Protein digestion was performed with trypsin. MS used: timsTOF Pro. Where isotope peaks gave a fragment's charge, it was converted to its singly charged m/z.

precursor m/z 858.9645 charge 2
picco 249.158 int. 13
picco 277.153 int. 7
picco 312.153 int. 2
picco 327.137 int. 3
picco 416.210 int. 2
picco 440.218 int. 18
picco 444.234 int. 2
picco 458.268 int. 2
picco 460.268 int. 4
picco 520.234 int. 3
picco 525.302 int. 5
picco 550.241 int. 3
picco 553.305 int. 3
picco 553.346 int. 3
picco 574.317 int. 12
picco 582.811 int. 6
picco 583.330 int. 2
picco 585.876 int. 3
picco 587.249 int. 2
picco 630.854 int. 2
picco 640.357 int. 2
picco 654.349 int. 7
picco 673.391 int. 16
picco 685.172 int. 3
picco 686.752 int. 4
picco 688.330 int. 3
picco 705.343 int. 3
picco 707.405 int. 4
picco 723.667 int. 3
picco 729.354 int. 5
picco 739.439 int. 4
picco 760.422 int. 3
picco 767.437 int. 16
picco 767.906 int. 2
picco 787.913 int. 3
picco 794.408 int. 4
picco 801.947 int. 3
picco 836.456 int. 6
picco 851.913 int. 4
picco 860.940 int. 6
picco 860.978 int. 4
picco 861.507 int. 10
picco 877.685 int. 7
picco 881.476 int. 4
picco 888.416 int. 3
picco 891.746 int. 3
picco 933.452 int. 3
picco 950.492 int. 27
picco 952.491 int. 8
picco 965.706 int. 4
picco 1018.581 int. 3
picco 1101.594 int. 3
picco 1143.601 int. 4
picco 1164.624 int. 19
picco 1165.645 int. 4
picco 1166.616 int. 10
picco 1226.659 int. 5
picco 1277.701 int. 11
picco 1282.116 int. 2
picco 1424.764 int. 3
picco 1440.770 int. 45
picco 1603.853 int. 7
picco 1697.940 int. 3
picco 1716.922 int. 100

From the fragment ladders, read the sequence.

The 2+ precursor at m/z 858.9645 corresponds to a neutral mass of 1715.914 Da.

y series, read from the C-terminus, starting from water plus a proton (19.018):
y(n) 460.268: +441.250 = a gap that this step does not resolve
y(n) 574.317: +114.049 = N
y(n) 673.391: +99.074 = V
y(n) 836.456: +163.065 = Y
y(n) 950.492: +114.036 = N
y(n) 1164.624: +214.132 = a gap consistent with L/I + T
y(n) 1277.701: +113.077 = L/I
y(n) 1440.770: +163.069 = Y
y(n) 1603.853: +163.083 = Y
Beyond the last y ion, up to the whole peptide (MH+): 113.07 = L/I

b-ion series, N-terminus onward, starting at 1.007 (a proton):
b2 277.153: +276.146 = a gap consistent with L/I + Y
b3 440.218: +163.065 = Y
b4 553.305: +113.087 = L/I
b(n) 767.437: +214.132 = a gap consistent with L/I + T
b(n) 881.476: +114.039 = N
b(n) 1143.601: +262.125 = a gap consistent with V + Y

The steps fix LYYL(214.132 Da)NYVN(441.250 Da), where a mass stands for residues that they leave open. Mass does not tell L from I, so L stands for either.

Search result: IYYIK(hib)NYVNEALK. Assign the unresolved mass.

214.132 Da is K(hib), whose residues add up to 214.132.
441.250 Da is EALK, whose residues add up to 441.259.
The whole peptide comes to 1715.913 Da, against 1715.914 measured.

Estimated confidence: 0.90
Fragment matches:
p: 1716.92
y11: 1440.77
y8: 950.49
y9: 1164.62
b3: 440.22
b5: 767.44
y6: 673.39
a2: 249.16
y5: 574.32
y10: 1277.70
y12: 1603.85
b2: 277.15
internal-YYIK(hib): 654.35
y7: 836.46
y9 2+: 582.81
a4: 525.30
y4: 460.27
b6: 881.48
b8: 1143.60
a5: 739.44
b4: 553.31
y8-NH3: 933.45
y10-NH3 2+: 630.85